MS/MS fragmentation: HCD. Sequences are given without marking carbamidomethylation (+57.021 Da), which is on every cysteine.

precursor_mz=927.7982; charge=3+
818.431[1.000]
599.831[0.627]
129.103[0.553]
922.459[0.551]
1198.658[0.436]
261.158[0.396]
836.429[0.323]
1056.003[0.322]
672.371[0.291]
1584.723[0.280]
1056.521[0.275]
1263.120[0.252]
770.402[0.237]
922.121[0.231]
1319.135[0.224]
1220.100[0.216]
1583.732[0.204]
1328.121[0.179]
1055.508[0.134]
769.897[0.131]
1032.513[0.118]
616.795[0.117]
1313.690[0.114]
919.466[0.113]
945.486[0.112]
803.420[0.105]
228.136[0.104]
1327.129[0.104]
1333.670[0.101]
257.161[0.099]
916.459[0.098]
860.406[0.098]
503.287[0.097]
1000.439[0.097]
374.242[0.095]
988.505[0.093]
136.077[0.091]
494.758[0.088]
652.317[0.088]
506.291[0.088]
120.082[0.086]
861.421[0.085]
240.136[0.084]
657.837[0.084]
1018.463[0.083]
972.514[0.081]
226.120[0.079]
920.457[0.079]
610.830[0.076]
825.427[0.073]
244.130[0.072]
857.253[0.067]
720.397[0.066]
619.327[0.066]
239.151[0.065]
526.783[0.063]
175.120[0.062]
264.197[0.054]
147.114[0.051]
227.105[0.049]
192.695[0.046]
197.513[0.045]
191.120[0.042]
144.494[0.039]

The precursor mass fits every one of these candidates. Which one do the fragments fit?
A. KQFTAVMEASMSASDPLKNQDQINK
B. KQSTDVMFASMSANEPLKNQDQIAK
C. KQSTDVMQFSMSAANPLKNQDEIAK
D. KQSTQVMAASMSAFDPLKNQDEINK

Result: D, KQSTQVMAASMSAFDPLKNQDEINK. Series b and y, matched ions: 7 for A, 4 for B, 5 for C and 19 for D.

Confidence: 0.99
Marked peaks: 599.831 -> y10^2+, 129.103 -> y1-18, 922.459 -> p-17^3+ 13C, 1198.658 -> y10, 261.158 -> y2, 1056.003 -> y19^2+ 13C, 672.371 -> b6, 1584.723 -> b15 13C, 1263.120 -> y23^2+, 922.121 -> p-17^3+, 1583.732 -> b15, 1055.508 -> y19^2+, 1032.513 -> b10, 616.795 -> b12-18^2+, 1313.690 -> y11, 945.486 -> b9, 803.420 -> b7, 228.136 -> internal-QV, 1327.129 -> y24^2+, 257.161 -> b2, 860.406 -> y7, 503.287 -> y4, 374.242 -> y3, 988.505 -> y8, 494.758 -> y8^2+, 652.317 -> b13-18^2+, 120.082 -> immonium F, 240.136 -> b2-17, 244.130 -> y2-17, 239.151 -> b2-18, 147.114 -> y1